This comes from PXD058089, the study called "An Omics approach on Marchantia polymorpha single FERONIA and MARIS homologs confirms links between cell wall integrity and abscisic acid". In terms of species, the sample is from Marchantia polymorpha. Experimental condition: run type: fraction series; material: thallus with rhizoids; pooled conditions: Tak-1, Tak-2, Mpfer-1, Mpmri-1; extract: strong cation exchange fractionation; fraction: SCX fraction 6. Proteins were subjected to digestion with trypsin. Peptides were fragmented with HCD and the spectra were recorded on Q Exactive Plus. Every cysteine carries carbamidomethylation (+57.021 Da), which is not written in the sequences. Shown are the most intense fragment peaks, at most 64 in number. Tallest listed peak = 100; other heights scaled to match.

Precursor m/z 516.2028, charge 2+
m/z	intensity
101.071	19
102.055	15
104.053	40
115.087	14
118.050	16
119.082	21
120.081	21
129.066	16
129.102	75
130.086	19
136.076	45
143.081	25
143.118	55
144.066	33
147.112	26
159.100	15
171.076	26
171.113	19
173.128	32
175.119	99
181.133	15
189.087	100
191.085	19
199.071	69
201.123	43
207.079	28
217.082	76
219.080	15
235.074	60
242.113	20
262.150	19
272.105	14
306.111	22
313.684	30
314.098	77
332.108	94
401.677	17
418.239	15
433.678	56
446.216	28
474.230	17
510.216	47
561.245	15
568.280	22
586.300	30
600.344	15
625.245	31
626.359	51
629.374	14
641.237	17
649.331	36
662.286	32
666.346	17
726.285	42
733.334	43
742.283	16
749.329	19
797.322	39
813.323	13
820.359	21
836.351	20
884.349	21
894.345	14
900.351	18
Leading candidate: M(ox)SATDGMM(ox)R
Confidence in the match: 50%
Not ruled out: M(ox)SATDGM(ox)MR (45%)
The fragments leave the site open.
Species: Marchantia polymorpha
Peak assignments (best match):
mz,ion
175.119,y1
510.216,y4
625.245,y5
726.285,y6
797.322,y7
884.349,y8
235.074,b2
306.111,b3
446.216,y4-64
561.245,y5-64
733.334,y7-64
820.359,y8-64
433.678,y8-18^2+
171.076,b2-64
242.113,b3-64
207.079,a2
104.053,imm M